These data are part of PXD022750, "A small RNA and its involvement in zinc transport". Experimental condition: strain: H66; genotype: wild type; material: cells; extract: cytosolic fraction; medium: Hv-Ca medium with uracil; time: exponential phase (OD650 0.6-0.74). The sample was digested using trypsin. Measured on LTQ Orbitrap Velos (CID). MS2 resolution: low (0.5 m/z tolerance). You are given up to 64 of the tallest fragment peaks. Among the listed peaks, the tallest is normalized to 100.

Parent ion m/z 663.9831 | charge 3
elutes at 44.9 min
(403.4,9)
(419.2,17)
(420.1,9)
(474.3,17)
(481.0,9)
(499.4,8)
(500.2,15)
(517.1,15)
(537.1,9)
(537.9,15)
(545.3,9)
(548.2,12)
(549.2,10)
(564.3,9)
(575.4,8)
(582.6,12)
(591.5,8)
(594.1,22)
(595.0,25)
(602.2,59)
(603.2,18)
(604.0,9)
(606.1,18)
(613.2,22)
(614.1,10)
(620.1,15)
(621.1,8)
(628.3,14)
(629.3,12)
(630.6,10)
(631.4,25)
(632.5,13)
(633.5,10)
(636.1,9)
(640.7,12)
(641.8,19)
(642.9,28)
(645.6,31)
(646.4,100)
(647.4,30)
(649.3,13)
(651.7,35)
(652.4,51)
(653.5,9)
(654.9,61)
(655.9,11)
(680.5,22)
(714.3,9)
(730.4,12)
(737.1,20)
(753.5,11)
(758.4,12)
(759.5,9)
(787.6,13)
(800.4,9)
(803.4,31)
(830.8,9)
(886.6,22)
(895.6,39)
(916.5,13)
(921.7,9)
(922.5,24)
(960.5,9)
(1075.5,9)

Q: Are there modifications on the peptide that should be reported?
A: Nope.

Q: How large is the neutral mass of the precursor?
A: First m/z − 1.00728, then × 3: 1988.927 Da.

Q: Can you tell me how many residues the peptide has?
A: Its length is 19 residues.

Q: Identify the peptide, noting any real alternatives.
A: TVESTLGDLNDDQGANNVK - confident, 99%

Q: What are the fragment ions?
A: 474.3 y4; 545.3 y5; 602.2 y6; 730.4 y7; 960.5 y9; 481.0 y9^2; 537.9 y10^2; 651.7 y12^2; 680.5 y13^2; 737.1 y14^2; 787.6 y15^2; 830.8 y16^2; 895.6 y17^2; 631.4 b6; 803.4 b8; 916.5 b9; 922.5 b18^2; 500.2 b5-H2O; 603.2 y6 isotope; 632.5 b6 isotope